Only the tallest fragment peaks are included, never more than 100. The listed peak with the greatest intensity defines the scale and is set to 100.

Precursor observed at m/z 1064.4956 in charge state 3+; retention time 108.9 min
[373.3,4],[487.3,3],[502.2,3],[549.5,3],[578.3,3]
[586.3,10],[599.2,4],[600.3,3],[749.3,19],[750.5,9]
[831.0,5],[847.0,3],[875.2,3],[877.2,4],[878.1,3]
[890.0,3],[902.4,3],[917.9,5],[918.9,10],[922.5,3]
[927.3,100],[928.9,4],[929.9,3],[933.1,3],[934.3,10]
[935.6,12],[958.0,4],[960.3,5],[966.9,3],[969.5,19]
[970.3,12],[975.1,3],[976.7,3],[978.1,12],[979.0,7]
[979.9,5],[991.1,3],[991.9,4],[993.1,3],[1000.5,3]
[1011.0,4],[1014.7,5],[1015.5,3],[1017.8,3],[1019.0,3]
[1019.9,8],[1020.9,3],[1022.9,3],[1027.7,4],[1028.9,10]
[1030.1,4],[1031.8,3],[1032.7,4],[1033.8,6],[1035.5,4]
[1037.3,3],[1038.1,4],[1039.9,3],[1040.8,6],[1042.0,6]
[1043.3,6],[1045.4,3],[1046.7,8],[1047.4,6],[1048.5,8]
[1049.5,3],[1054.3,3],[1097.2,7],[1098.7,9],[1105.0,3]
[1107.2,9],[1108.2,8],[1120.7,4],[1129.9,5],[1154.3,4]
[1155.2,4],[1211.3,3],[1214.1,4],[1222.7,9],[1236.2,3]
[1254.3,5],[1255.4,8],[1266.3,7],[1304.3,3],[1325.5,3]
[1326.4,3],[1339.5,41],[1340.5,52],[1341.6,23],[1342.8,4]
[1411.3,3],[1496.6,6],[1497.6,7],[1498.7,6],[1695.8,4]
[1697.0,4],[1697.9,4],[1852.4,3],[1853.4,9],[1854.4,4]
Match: (tmt)-SVAVYGQYGGQPC(cam)VGNAFETQSC(cam)EPTR
ID confidence: 0.99
Modifications: a TMT 6/10/11-plex tag on the N-terminus, carbamidomethylation on C13 and carbamidomethylation on C23
Theoretical neutral mass: 3190.4651 Da
Mass error: -0.0 ppm
Share of listed intensity explained: 38%
Bond coverage: 12 of 26
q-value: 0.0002
Protein match: Complement component C7 (C7, P10643)
Residues: 51-77
Peak annotations: 487.3: b3; 502.2: y4; 586.3: b4; 749.3: b5 or y6; 877.2: y7; 927.3: y16²⁺; 934.3: b7; 969.5: b17²⁺; 978.1: y8; 979.0: y8 isotope; 1098.7: b19-H2O²⁺; 1107.2: y9; 1211.3: b10; 1254.3: y10; 1325.5: y11; 1326.4: y11 isotope; 1339.5: b11; 1496.6: y13; 1695.8: b14; 1697.0: b14 isotope

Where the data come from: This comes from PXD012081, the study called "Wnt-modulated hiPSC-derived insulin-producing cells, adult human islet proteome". The sample originates from Homo sapiens. Recorded for this sample: run type: fraction series; material: hiPSC-derived pancreatic endocrine cells and adult pancreatic islets (mixed in TMT pool); extract: basic pH reversed-phase peptide fraction. Protease for the digest: trypsin. The measurements used Orbitrap Fusion as the mass spectrometer and CID for fragmentation. Fragments were measured at unit resolution, so match them within 0.5 m/z.